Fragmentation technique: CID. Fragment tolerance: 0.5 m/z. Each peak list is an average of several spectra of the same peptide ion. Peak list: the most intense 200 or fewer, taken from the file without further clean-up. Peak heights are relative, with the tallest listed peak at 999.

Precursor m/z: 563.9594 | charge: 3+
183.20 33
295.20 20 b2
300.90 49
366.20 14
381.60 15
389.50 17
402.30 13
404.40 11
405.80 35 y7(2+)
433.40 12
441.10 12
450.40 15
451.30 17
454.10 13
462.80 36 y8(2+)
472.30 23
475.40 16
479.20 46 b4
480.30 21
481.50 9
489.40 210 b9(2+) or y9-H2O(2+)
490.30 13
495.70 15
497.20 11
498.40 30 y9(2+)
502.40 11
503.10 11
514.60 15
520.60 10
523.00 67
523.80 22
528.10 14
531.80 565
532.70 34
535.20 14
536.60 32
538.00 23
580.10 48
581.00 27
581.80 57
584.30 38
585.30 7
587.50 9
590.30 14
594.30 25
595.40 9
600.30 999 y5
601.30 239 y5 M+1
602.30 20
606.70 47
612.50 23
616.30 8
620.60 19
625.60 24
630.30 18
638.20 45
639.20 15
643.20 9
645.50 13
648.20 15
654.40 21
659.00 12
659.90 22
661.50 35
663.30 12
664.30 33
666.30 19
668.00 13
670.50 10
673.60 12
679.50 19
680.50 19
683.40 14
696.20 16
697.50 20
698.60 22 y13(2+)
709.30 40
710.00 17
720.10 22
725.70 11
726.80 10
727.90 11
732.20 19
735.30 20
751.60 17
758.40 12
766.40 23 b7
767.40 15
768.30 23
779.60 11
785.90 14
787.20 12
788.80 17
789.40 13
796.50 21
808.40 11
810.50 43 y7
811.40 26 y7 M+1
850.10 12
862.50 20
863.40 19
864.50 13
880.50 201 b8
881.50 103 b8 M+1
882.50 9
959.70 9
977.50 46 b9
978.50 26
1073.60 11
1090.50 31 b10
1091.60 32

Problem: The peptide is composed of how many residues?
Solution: 15 residues in total.

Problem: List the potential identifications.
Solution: FFAIDTANPIPVFTH - 99%